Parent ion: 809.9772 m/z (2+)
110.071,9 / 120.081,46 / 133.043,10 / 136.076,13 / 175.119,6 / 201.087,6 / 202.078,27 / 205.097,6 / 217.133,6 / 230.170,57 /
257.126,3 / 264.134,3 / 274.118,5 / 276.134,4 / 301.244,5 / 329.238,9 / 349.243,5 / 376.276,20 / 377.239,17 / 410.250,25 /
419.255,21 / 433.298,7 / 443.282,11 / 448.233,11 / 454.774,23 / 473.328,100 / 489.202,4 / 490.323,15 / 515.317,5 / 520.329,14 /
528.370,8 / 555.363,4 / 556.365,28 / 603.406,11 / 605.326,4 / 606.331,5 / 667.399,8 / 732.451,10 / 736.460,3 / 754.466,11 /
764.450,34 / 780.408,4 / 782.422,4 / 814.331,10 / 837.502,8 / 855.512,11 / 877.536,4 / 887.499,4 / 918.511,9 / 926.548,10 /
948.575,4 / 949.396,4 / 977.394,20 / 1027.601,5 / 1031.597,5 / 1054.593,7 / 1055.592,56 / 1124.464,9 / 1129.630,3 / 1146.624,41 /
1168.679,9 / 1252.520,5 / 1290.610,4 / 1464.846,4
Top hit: [+229.1629]-FLLEGEIDPK[+229.1629] (prob. 99%)
Molecular formula: C70[13C]8H125N13[15N]2O21
Share of listed intensity explained: 40%
Cleavages seen: 8 of 9
Stretches of unproven order: G5-E6
Annotated peaks: [(376.276, "y1 +K[+229.1629]"), (473.328, "y2 +P"), (887.499, "y6"), (1129.630, "y8 +LE"), (377.239, "b1 +[+229.1629]-F"), (490.323, "b2 +L"), (603.406, "b3 +L"), (732.451, "b4 +E"), (918.511, "b6 +GE"), (1031.597, "b7 +I"), (1146.624, "b8 +D"), (349.243, "a1"), (120.081, "imm(F)"), (230.170, "tag ion")]

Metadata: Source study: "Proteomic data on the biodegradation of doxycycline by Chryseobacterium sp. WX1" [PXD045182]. Material from Chryseobacterium sp. P567 was analysed. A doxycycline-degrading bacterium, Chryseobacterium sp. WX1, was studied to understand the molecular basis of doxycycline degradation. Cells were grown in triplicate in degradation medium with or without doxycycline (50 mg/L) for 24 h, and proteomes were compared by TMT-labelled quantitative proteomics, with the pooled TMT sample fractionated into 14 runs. Sample details: strain: WX1; material: cells; time: 24 h; medium: doxycycline degradation medium. Enzyme used for proteolysis: trypsin. Mass spectrometer: Orbitrap Exploris 480. Fragmentation method: HCD.